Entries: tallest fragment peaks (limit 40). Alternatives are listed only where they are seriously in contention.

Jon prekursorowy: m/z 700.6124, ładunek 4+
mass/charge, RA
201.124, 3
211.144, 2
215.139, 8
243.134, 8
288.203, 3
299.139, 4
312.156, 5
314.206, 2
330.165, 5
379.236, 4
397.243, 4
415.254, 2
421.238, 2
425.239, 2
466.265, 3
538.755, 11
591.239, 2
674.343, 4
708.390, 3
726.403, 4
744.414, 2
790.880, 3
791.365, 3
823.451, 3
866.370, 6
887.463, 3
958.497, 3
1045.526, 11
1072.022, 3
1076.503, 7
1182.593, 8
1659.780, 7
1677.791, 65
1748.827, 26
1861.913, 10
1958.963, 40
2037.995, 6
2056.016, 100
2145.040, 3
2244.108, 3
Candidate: LESLLTSPPIAPSSSHHSANVQEELR 99%
Elemental formula: C120H195N35O42; Monoisotopic mass: 2798.4199 Da; Error: +0.2 ppm; Matched intensity: 89%; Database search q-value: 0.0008; Protein's organism: Nematostella vectensis
Interpreted peaks: [(201.124, "int(SL)"), (211.144, "int(PI)"), (215.139, "a2"), (243.134, "b2"), (288.203, "y2"), (312.156, "b3-H2O"), (314.206, "int(SLL)"), (330.165, "b3"), (379.236, "int(PPIA)"), (415.254, "int(SLLT)"), (425.239, "b4-H2O"), (466.265, "int(PIAPS)"), (674.343, "y5"), (726.403, "b7-H2O"), (744.414, "b7"), (790.880, "y14++"), (823.451, "b8-H2O"), (887.463, "y7"), (958.497, "y8"), (1045.526, "y9"), (1072.022, "y20++"), (1182.593, "y10"), (1659.780, "y15-H2O"), (1677.791, "y15"), (1748.827, "y16"), (1861.913, "y17"), (1958.963, "y18"), (2037.995, "y19-H2O"), (2056.016, "y19"), (2244.108, "y21")]

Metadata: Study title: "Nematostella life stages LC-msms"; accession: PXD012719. Sample origin: Nematostella vectensis. The protease used was trypsin. Acquired on Q Exactive. Where isotope peaks gave a fragment's charge, it was converted to its singly charged m/z.